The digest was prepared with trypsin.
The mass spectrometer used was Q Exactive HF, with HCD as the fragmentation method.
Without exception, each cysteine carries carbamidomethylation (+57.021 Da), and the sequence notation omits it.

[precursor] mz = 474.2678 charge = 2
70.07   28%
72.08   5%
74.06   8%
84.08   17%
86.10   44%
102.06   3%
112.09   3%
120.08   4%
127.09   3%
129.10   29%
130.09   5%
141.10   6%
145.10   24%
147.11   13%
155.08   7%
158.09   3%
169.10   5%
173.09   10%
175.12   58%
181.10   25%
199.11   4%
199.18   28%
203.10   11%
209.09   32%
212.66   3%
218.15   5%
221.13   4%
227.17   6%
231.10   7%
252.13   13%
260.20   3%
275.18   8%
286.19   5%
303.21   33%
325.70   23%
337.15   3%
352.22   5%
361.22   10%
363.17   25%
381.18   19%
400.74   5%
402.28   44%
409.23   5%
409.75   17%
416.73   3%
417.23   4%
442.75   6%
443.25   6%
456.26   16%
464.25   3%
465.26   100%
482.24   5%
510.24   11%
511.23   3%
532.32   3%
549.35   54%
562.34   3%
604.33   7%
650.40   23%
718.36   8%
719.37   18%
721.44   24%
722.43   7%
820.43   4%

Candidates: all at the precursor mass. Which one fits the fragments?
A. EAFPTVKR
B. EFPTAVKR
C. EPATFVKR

Answer: C

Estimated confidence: 99%
Fragment matches:
- y1, 175.12
- y2, 303.21
- y3, 402.28
- y4, 549.35
- y4++, 275.18
- y5, 650.40
- y5++, 325.70
- y6, 721.44
- y6++, 361.22
- y7++, 409.75
- y1-NH3, 158.09
- y2-NH3, 286.19
- y4-NH3, 532.32
- y6-H2O++, 352.22
- y7-H2O++, 400.74
- b2-H2O, 209.09
- b4-H2O, 381.18
- a1, 102.06
- a2, 199.11
- precursor-H2O++, 465.26
- int(PA-CO), 141.10
- int(AT-CO), 145.10
- int(AT-H2O), 155.08
- int(PA), 169.10
- int(AT), 173.09
- imm P, 70.07
- imm V, 72.08
- imm T, 74.06
- imm K-NH3, 84.08
- imm R-NH3, 112.09
- imm F, 120.08